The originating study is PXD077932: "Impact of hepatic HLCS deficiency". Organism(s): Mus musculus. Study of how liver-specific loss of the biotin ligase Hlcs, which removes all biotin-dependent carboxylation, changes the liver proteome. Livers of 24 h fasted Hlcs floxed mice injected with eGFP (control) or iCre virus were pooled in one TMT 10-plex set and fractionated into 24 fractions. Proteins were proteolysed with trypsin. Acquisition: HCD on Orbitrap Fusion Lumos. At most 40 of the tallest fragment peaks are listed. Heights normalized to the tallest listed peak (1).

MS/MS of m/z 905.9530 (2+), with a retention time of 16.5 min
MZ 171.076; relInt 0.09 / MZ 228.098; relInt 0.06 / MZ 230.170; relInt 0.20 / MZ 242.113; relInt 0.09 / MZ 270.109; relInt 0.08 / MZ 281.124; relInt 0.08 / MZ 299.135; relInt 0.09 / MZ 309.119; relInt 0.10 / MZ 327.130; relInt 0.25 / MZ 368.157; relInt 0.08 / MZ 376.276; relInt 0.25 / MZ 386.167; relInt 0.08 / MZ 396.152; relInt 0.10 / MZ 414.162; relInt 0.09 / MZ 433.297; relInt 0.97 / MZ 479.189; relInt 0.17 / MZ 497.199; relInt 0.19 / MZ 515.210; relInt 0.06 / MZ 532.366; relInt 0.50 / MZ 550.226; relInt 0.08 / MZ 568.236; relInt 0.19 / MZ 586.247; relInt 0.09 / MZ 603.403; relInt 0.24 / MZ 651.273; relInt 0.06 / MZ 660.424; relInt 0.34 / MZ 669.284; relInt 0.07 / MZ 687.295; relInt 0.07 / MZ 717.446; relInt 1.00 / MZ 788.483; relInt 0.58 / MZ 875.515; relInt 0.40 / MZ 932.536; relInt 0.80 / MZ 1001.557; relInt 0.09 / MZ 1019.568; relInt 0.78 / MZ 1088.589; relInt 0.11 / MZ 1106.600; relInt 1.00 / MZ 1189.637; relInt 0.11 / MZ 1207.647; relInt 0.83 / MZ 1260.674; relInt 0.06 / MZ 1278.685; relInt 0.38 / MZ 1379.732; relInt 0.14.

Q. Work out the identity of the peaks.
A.
y1 +K(tmt) 376.276
y2 +G 433.297
y3 +V 532.366
y4 +A 603.403
y5 +G 660.424
y6 +G 717.446
y7 +A 788.483
y8 +S 875.515
y9 +G 932.536
y10 +S 1019.568
y11 +S 1106.600
y12 +T 1207.647
y13 +A 1278.685
y14 +T 1379.732
y10-H2O 1001.557
y11-H2O 1088.589
y12-H2O 1189.637
y13-H2O 1260.674
b3-H2O 270.109
b4-H2O 327.130
b5-H2O 414.162
b6-H2O 515.210
b7-H2O 586.247
b8-H2O 687.295
intact tag 230.170

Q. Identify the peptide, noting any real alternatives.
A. EGTGSTATSSGSAGGAVGK(tmt)
Confidence: 0.99
Other contenders: -

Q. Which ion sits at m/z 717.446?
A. The ion observed at m/z 717.446 is y6. It represents the last 6 residues (GGAVGK), charge 1+.

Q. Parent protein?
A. Eukaryotic translation initiation factor 3 subunit H (Eif3h, Q91WK2), residues 6 to 24 (shared; other genes: 1).

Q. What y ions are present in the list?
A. y1, y2, y3, y4, y5, y6, y7, y8, y9, y10, y11, y12, y13 and y14.

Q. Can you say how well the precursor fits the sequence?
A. The mass error is +0.4 ppm, as the calculated m/z is 905.9526.